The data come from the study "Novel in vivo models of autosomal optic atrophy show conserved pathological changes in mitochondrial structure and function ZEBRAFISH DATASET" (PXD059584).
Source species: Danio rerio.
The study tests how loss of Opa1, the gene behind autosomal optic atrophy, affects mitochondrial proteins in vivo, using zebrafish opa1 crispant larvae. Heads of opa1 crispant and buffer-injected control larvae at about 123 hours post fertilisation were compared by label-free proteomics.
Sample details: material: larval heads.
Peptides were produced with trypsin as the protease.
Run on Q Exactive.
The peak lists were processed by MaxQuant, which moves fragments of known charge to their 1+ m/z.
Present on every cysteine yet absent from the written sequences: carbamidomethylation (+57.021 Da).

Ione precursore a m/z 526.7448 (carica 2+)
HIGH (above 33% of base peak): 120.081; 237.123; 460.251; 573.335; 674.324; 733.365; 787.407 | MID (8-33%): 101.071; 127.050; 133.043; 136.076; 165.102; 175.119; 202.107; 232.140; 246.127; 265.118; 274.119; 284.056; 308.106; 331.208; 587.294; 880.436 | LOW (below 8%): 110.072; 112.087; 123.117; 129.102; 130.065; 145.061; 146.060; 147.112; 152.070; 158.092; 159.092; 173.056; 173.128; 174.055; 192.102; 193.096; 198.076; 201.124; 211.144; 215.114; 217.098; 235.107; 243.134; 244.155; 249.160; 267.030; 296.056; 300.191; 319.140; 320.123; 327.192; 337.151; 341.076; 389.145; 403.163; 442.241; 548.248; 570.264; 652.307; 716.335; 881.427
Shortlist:
#1 GDFCIEVGR - 99%
Theoretical neutral mass: 1051.4757 Da
Precursor mass error: -0.6 ppm
Share of listed intensity explained: 48%
Cleavages seen: 7 of 8
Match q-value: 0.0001
Observed mass: 1051.475 Da
Stretches of unproven order: G1-D2
What each peak is:
| m/z | ion |
|---|---|
| 112.087 | immonium R-NH3 |
| 120.081 | immonium F |
| 133.043 | immonium C(cam) |
| 145.061 | a2 |
| 158.092 | y1-NH3 |
| 173.056 | b2 |
| 175.119 | y1 |
| 215.114 | y2-NH3 |
| 232.140 | y2 |
| 243.134 | IE internal |
| 308.106 | FC internal |
| 320.123 | b3 |
| 331.208 | y3 |
| 403.163 | CIE internal |
| 442.241 | y4-H2O |
| 460.251 | y4 |
| 573.335 | y5 |
| 716.335 | y6-NH3 |
| 733.365 | y6 |
| 880.436 | y7 |